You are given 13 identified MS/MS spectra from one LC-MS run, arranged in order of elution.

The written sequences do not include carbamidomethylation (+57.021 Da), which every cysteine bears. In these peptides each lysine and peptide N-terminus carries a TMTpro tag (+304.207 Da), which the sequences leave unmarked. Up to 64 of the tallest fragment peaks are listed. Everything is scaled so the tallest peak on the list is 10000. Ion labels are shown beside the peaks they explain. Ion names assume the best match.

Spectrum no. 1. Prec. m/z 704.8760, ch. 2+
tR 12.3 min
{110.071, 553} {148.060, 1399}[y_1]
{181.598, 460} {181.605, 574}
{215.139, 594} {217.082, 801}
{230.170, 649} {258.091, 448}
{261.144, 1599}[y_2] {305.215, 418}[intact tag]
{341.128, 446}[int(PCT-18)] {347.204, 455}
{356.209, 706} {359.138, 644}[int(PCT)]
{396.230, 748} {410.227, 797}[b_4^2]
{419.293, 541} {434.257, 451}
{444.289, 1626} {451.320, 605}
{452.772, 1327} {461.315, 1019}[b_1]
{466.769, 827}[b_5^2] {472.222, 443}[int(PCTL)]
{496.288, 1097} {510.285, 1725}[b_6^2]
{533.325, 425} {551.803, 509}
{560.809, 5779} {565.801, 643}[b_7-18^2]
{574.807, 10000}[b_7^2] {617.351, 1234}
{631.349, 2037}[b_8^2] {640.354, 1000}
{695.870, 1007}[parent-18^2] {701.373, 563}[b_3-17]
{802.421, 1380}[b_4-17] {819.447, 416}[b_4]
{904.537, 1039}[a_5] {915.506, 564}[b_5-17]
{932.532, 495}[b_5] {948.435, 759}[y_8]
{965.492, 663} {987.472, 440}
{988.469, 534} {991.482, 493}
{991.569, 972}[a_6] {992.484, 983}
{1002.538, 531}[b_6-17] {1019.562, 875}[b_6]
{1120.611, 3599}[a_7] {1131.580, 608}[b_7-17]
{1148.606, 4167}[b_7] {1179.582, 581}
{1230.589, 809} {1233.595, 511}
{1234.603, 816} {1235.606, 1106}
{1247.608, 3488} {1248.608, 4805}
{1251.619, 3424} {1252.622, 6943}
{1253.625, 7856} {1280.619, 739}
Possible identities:
#1 RPCTLSELE [high]

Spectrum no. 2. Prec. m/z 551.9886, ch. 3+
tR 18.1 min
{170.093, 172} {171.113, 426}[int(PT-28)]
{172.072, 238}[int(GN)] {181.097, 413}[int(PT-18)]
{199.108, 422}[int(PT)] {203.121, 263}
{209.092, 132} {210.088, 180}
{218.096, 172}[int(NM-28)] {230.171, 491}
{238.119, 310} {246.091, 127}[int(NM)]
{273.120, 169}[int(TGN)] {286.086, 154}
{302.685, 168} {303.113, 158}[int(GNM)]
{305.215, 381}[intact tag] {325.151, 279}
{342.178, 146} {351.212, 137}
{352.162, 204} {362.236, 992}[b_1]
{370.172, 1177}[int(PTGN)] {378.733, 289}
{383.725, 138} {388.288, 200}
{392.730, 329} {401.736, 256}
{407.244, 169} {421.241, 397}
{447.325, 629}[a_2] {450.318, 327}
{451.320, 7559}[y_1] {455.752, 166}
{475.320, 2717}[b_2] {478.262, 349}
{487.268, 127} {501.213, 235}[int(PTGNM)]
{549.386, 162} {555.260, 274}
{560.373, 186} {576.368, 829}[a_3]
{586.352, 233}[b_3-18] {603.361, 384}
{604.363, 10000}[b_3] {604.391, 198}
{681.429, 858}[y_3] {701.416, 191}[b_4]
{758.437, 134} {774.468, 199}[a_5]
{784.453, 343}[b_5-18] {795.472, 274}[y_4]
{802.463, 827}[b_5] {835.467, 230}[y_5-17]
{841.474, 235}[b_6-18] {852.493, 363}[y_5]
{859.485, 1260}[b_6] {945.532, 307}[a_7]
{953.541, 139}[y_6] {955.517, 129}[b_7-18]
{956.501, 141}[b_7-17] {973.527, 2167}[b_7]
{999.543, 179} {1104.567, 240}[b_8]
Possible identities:
#1 GIEPTGNMVK [very high]

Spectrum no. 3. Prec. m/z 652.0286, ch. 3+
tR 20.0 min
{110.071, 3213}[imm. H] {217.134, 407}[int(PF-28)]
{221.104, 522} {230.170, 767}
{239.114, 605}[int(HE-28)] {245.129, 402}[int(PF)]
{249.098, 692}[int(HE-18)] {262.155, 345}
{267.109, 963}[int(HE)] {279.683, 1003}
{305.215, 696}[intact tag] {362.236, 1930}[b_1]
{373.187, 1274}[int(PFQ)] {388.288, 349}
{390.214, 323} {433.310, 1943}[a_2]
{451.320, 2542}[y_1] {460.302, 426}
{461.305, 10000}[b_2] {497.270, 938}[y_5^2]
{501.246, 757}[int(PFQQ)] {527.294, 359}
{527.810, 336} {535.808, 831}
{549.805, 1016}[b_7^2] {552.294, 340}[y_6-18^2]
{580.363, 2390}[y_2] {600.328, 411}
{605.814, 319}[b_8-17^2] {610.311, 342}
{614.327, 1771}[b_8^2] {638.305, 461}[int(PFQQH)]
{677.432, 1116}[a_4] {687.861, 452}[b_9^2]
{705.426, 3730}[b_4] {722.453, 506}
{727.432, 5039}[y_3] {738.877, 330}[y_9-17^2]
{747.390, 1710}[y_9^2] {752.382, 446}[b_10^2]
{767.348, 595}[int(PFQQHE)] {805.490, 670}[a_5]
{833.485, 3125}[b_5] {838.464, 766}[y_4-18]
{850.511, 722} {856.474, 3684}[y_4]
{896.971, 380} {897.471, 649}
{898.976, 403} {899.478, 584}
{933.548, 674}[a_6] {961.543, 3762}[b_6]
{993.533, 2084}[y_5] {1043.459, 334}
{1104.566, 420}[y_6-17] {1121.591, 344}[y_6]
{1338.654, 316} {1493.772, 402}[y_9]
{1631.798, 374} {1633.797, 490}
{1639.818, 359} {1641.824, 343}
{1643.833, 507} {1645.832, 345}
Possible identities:
#1 GVPFQQHEFEK [very high]

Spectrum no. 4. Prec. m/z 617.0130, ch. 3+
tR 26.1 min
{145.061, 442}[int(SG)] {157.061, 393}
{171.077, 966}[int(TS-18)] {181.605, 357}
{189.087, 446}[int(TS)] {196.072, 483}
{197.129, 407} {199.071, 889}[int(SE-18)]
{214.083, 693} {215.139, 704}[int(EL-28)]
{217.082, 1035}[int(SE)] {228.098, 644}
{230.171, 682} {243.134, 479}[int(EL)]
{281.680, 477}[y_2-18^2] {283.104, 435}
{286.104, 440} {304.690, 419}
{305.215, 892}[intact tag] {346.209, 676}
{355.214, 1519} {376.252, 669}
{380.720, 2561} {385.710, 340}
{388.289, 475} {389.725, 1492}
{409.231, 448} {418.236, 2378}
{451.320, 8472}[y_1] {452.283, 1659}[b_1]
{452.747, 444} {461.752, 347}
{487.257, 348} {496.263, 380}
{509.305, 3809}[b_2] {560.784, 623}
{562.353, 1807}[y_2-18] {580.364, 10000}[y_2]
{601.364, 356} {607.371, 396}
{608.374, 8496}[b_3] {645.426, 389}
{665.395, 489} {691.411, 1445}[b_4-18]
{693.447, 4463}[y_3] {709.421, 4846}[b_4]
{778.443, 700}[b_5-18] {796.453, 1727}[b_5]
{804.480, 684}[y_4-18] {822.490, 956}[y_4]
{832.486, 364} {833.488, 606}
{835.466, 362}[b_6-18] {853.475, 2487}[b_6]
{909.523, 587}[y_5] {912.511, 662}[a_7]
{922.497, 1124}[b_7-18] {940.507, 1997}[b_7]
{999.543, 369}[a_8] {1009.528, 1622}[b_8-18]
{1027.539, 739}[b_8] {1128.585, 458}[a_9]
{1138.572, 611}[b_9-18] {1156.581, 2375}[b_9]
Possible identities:
#1 FGVTSGSSELEK [very high]

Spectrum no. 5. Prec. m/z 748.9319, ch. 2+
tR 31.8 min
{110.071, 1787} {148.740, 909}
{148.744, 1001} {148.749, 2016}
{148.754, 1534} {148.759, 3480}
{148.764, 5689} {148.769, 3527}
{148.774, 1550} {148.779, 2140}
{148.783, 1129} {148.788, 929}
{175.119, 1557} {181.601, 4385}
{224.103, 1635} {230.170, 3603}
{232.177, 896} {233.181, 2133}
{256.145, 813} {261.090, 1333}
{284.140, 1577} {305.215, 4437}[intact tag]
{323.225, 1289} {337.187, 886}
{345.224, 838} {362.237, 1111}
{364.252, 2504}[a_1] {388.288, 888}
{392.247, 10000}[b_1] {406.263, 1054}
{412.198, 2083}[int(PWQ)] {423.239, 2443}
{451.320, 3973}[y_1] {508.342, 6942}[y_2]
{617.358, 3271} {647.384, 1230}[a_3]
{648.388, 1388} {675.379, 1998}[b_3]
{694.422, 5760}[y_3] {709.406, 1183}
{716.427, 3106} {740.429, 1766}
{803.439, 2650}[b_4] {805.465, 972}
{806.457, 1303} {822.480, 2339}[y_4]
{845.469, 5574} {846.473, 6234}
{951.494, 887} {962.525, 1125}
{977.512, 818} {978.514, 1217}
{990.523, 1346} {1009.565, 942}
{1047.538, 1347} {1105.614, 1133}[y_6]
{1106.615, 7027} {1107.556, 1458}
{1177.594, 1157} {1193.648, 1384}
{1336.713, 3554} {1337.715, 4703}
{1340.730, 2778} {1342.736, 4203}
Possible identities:
#1 SPWQWGK [high]

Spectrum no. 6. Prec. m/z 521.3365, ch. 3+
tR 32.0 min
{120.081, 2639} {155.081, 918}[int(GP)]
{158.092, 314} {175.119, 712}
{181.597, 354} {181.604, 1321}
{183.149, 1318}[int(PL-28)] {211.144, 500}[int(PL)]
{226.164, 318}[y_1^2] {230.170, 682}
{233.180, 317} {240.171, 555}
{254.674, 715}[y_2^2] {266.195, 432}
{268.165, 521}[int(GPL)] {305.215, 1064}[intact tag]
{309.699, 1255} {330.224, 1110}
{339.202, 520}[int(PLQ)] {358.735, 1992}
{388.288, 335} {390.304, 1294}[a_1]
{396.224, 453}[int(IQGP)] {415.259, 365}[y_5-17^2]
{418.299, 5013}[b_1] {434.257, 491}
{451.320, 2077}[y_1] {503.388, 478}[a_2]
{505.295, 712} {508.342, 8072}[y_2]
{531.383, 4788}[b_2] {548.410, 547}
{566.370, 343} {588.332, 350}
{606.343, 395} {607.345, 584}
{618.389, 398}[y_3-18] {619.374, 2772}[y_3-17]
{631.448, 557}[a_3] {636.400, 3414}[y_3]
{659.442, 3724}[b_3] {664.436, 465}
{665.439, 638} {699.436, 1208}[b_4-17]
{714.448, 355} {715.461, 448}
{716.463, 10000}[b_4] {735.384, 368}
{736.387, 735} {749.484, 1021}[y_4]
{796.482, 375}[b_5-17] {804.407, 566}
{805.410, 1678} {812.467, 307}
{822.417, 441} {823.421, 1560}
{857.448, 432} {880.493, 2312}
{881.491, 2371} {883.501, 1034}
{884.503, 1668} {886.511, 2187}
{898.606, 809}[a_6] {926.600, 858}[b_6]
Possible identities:
#1 LIQGPLQGK [very high]

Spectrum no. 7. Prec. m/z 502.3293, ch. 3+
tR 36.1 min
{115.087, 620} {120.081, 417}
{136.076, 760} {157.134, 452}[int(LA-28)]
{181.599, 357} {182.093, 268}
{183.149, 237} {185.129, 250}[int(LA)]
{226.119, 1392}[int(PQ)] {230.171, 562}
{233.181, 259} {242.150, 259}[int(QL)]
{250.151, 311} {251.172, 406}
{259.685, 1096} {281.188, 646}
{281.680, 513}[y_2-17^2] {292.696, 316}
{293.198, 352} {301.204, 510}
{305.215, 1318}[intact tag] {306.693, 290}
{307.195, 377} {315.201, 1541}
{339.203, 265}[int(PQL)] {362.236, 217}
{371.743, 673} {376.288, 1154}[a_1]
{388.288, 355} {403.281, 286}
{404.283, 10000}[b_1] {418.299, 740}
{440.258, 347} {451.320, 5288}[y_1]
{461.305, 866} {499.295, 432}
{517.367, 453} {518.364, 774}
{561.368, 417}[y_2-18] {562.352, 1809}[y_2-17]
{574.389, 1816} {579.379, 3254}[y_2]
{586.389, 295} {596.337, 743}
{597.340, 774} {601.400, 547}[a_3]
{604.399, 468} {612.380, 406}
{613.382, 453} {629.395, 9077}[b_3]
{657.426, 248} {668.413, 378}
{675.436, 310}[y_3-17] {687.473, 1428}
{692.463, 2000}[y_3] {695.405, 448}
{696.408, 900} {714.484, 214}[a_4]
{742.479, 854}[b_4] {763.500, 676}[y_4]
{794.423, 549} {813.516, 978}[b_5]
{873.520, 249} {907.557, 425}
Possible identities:
#1 VPQLALQK [very high]

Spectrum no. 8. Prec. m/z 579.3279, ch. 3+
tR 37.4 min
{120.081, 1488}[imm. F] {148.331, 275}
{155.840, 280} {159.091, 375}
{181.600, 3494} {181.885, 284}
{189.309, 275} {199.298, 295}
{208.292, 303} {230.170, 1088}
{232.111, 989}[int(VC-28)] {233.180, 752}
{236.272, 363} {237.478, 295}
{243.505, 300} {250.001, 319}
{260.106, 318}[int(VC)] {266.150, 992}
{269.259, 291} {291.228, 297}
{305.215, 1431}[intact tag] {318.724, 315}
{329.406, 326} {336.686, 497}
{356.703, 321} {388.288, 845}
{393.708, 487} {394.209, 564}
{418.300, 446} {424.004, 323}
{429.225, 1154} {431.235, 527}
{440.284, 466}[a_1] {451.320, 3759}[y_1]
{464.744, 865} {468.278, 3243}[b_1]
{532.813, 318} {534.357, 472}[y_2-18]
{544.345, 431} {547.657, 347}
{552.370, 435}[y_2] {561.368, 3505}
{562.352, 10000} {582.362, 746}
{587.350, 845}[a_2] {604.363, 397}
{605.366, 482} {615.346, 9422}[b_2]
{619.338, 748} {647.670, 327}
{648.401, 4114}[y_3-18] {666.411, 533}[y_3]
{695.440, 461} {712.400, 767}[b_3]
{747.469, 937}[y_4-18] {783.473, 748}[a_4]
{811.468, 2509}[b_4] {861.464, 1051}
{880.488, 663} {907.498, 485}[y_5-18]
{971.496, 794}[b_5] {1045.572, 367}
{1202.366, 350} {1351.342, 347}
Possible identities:
#1 YFPVCVNTK [very high]

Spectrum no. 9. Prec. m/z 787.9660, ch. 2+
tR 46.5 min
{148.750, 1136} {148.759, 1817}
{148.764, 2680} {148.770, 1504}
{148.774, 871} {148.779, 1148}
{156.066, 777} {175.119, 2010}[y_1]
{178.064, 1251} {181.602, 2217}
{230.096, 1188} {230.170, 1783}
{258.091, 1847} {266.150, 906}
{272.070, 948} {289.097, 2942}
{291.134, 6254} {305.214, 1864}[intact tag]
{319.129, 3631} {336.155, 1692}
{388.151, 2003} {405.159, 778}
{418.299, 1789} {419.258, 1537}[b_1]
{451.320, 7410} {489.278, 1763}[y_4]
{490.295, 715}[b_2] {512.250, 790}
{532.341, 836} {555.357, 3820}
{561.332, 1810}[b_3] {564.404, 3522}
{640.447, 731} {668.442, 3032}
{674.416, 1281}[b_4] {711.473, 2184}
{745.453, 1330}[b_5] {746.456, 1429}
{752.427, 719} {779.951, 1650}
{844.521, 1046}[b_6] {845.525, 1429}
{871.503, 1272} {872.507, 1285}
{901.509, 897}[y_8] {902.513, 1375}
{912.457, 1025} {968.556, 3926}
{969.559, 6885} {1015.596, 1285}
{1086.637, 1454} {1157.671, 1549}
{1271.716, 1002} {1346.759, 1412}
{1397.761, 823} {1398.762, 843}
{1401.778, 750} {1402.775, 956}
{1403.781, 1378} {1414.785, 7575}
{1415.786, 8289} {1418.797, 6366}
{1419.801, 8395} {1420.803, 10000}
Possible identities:
#1 NAAIAVLENTVR [high]

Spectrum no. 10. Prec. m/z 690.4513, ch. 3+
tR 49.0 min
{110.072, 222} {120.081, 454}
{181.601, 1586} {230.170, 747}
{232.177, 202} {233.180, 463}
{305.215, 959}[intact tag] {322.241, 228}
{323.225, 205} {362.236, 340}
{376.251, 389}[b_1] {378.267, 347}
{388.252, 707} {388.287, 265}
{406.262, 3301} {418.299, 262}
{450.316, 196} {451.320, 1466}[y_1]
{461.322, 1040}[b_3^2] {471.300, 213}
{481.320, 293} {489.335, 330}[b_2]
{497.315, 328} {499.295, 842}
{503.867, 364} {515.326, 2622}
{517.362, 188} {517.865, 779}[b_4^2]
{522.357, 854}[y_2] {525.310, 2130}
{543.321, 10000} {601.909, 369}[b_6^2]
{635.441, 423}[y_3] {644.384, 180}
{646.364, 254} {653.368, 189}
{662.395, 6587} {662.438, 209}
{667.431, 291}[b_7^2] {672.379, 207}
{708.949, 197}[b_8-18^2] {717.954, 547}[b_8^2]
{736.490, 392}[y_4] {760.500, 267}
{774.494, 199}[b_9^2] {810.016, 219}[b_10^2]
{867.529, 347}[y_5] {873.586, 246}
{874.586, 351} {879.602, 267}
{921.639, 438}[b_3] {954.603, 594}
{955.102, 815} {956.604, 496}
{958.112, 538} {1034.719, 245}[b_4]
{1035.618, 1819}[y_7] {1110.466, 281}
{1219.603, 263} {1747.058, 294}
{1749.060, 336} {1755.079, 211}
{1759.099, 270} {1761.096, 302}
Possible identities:
#1 ALKIPAMTIAK [very high]

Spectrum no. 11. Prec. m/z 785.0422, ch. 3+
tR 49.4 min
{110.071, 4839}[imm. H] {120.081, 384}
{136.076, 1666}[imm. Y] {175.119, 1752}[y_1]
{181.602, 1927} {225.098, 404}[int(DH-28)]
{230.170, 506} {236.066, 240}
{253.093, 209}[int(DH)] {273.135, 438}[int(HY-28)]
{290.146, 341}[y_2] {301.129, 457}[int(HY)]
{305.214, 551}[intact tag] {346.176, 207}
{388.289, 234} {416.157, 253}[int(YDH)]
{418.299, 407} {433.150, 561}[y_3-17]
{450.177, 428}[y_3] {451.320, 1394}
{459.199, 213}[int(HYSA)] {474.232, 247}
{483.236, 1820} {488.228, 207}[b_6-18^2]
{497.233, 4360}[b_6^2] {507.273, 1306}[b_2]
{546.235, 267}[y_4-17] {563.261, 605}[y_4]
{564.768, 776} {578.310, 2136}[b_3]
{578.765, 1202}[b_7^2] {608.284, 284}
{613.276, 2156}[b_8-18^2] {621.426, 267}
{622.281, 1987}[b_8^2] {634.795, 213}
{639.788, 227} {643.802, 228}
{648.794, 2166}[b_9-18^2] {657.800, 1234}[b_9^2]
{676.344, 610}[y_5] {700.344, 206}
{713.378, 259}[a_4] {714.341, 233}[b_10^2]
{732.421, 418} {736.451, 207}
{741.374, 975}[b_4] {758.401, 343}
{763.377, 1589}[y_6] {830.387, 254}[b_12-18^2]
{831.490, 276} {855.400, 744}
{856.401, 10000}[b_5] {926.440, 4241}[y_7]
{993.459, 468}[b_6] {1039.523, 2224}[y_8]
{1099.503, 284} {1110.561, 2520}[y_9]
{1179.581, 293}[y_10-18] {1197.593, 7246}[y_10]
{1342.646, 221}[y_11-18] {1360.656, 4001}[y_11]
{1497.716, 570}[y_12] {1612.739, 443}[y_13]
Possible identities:
#1 SDAYDHYSAIYSLLCDR [very high]

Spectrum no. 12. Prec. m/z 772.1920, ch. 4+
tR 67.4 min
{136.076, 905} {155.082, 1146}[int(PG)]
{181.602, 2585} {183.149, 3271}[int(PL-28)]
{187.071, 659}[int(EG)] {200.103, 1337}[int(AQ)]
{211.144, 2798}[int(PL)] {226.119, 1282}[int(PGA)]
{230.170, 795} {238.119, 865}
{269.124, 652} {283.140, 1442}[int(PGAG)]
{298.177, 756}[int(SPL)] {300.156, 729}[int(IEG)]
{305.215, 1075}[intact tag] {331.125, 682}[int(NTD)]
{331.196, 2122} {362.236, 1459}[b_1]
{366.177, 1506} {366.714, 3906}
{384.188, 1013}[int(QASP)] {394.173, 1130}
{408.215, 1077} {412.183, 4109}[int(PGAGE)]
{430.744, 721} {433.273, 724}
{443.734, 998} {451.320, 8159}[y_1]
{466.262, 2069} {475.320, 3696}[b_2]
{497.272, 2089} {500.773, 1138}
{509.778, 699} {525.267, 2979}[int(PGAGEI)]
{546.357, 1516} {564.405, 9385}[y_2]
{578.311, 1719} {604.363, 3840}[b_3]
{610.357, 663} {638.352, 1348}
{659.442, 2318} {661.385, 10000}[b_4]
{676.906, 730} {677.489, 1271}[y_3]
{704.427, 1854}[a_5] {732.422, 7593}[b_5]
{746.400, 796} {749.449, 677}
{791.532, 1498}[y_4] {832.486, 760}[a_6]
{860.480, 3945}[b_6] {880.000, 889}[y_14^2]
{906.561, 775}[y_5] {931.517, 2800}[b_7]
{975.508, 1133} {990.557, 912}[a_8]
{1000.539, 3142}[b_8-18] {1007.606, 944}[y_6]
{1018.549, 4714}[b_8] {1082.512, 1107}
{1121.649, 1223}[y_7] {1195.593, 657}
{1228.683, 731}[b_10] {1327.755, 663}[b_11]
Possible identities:
#1 GIEGAQASPLVPGAGEIINTDNIIK [very high]

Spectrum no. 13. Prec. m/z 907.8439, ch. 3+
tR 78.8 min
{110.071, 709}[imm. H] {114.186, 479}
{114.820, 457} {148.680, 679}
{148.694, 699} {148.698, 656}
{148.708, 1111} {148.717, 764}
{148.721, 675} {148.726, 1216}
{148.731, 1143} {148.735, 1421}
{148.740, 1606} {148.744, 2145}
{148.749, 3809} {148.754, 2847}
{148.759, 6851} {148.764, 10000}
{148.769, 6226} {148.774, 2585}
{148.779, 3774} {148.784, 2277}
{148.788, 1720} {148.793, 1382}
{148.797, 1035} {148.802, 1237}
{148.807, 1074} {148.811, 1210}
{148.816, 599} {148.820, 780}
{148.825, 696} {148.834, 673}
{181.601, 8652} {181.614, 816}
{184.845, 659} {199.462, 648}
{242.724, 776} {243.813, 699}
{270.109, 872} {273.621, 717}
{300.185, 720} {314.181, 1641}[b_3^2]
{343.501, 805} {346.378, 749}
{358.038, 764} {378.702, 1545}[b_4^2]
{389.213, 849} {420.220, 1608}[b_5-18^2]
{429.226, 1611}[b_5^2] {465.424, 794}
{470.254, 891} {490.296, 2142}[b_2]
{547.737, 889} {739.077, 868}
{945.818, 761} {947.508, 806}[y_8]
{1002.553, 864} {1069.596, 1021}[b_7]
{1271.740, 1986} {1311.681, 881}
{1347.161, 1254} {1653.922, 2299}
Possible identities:
#1 GQHETVIPGDLPLIQEVTTTLR [high]

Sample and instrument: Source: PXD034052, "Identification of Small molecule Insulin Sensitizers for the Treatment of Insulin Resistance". The sample material stems from Mus musculus. The sample: multiplex: pooled TMTpro-16plex channels of mixed experimental conditions. Proteins were subjected to digestion with trypsin. Spectra from Orbitrap Eclipse, fragmentation method HCD.